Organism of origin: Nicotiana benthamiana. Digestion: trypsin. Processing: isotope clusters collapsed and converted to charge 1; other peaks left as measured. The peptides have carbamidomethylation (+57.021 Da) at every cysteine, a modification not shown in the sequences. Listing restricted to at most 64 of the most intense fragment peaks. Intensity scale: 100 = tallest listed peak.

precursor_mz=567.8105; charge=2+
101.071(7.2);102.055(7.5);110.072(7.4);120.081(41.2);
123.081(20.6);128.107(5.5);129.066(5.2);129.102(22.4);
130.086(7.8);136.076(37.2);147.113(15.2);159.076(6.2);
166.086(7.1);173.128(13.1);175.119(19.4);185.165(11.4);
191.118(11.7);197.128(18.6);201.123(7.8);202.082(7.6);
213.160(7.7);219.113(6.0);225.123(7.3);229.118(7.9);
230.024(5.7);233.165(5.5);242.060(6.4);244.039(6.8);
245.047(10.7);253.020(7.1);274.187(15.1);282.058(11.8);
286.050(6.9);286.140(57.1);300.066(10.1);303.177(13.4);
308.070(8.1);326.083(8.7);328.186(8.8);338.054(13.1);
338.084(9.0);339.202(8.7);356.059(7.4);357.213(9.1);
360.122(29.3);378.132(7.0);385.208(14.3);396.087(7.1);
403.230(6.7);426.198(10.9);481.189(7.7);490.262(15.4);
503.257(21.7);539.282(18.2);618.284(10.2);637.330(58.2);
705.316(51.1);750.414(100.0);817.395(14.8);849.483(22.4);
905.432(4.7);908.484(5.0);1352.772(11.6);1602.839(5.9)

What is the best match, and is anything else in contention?
GDLVIFSEVR
Probability correct: 99%

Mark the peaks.
102.055 (imm. E); 120.081 (imm. F); 175.119 (y1+); 274.187 (y2+); 286.140 (b3+); 328.186 (int DLV); 357.213 (a4+); 385.208 (b4+); 403.230 (y3+); 490.262 (y4+); 637.330 (y5+); 750.414 (y6+); 849.483 (y7+)

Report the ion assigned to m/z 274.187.
m/z 274.187 represents y2+, namely the last 2 residues (VR), charge 1+.

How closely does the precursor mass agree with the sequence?
Calc. m/z 567.8113, error -1.4 ppm.

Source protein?
E1 ubiquitin-activating enzyme (LOC104249942, A0A1U7Z1K3, Nicotiana sylvestris), residues 270 to 279; it is shared, with other genes numbering 3.

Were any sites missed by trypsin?
It has none.